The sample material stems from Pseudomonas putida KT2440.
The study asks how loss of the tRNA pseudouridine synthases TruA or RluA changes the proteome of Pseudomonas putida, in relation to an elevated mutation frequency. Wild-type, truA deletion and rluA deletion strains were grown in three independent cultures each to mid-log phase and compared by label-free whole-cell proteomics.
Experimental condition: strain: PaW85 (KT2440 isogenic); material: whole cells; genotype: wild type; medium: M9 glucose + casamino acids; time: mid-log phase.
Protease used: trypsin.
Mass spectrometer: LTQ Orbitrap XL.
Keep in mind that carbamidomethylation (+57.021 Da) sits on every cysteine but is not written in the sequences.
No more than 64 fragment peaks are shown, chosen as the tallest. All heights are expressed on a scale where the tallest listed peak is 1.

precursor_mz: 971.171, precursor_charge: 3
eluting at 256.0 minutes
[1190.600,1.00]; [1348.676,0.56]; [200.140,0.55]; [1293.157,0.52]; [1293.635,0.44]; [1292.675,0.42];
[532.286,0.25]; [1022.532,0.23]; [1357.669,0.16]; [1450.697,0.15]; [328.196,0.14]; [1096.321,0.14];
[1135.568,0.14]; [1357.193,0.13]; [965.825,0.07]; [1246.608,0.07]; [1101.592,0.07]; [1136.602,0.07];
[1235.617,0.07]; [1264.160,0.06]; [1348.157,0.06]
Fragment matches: 1022.532 y8+; 1450.697 y12+; 1190.600 y20++; 1264.160 y21++; 1292.675 y22++; 200.140 b2+; 328.196 b3+; 532.286 b5+; 1348.157 y23-NH3++
Ranked matches:
* AKQGFPFELISDKDEALCQLFDVIK, probability 90%
Elemental formula: C133H207N31O40S
Calculated monoisotopic mass: 2910.4837 Da
Cleavages seen: 6 of 24
Source protein: thioredoxin-dependent peroxiredoxin (PP_1235, Q88NH4)
Precursor neutral mass: 2910.491 Da
Stretches of unproven order: A1-K2, P6-K13, D14-L17, C18-K25